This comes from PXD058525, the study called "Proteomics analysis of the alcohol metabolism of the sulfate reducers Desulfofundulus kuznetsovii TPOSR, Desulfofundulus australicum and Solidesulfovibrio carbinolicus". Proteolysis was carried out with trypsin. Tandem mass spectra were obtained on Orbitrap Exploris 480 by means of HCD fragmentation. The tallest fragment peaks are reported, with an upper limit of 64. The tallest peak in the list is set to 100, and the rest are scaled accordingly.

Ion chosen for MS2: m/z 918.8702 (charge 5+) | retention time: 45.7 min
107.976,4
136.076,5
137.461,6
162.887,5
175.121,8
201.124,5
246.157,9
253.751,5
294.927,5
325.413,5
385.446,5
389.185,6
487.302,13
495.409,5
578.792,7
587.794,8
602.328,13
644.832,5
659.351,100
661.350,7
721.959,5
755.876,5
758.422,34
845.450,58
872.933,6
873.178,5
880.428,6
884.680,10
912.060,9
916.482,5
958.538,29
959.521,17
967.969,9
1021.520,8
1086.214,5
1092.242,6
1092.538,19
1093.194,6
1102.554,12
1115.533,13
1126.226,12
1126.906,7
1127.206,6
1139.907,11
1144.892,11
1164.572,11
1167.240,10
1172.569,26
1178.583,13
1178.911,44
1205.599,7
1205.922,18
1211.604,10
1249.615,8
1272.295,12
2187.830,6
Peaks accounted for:
175.121 y1+
246.157 y2+
487.302 y4+
602.328 y5+
659.351 y6+
758.422 y7+
845.450 y8+
958.538 y9+
389.185 b3+
587.794 b10++
1144.892 b29+++
1178.583 b30+++
1211.604 b31+++
1205.599 y22-NH3++
578.792 b10-H2O++
201.124 internal IS
136.076 immonium Y
1178.911 b30+++ isotope
Ranked matches: {"M(+15.99)QIKAEEISQIIEQQIQHYESRVEMSETGTVLSVGDQIAR": "high, 85%"}
Monoisotopic mass: 4589.2742 Da
Bond coverage: 12 of 39
From protein: ATP synthase subunit alpha (atpA, A0A4P6HP40)
Stretches of unproven order: M1-I3, K4-Q10, I11-G29, Q37-I38